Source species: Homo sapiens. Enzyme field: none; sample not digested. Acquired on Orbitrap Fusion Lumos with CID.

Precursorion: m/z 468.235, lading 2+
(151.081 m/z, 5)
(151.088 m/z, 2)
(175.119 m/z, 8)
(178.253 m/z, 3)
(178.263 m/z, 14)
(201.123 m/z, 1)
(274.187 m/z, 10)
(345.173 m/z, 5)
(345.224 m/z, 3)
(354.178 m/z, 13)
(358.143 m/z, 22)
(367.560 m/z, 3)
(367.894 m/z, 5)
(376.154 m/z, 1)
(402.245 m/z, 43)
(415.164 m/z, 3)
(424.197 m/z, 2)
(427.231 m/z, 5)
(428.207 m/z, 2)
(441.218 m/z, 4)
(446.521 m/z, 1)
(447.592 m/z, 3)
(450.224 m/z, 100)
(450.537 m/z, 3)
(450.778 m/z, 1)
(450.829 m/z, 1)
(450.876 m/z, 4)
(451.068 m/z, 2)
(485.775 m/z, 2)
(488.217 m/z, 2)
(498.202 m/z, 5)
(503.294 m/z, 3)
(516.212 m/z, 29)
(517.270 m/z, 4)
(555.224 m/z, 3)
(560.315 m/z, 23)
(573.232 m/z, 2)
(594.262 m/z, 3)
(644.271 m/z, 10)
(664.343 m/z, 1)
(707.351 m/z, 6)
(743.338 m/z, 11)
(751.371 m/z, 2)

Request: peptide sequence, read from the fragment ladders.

The precursor at m/z 468.235, charge 2+, has a neutral mass of 934.455 Da.

y series, read from the C-terminus, starting from water plus a proton (19.018):
y1 175.119: +156.101 = R
y2 274.187: +99.068 = V
y3 345.224: +71.037 = A
y4 402.245: +57.021 = G
y5 503.294: +101.049 = T
y6 560.315: +57.021 = G
y7 707.351: +147.036 = M(+15.99)
Spacing between the final y ion and MH+: 228.11 = a gap consistent with D + L/I, or E + V, or M + P

The steps fix [gap 228.11]M[Oxidation]GTGAVR, where a mass stands for residues that they leave open.

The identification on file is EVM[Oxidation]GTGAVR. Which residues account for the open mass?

228.11 Da is EV, whose residues add up to 228.111.
The whole peptide comes to 934.454 Da, against 934.455 measured.

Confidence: very strong
Labelled peaks:
  175.119 y1
  201.123 a2
  274.187 y2
  345.173 y7-H2O(2+)
  345.224 y3
  354.178 y7(2+)
  358.143 b3-H2O
  376.154 b3
  402.245 y4
  415.164 b4-H2O
  503.294 y5
  516.212 b5-H2O
  560.315 y6
  573.232 b6-H2O
  644.271 b7-H2O
  707.351 y7
  743.338 b8-H2O